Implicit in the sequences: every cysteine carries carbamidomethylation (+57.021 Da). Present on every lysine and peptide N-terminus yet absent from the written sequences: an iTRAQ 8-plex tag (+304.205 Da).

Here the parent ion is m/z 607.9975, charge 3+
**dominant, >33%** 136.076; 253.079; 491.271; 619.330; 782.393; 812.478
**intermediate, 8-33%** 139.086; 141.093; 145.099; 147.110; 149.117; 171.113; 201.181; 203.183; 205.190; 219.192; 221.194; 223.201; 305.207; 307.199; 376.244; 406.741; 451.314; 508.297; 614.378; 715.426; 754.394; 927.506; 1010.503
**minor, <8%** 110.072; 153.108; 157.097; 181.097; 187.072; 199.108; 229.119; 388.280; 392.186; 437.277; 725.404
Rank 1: ADQYLDPTKY
Probability correct: 0.99
PTMs: only the fixed ones
Cleavages seen: 8 of 9
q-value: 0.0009
Measured neutral mass: 1820.971 Da
Order not fixed by the main ion series: K9-Y10
Explained peaks: Y immonium (136.076) | int. PT-CO (171.113) | int. PT-H2O (181.097) | int. PT (199.108) | int. LD (229.119) | b(1) (376.244) | y(4)++ (406.741) | b(2) (491.271) | y(2) (614.378) | b(3) (619.330) | y(3) (715.426) | a(4) (754.394) | b(4) (782.393) | y(4) (812.478) | y(5) (927.506) | b(6) (1010.503)

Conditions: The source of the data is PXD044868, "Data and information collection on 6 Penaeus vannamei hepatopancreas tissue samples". Biological source: Penaeus vannamei. Sample conditions: material: hepatopancreas; treatment: white spot syndrome virus infection; time: 12 h post infection. Cleavage enzyme: trypsin. Instrument for these spectra: Q Exactive HF.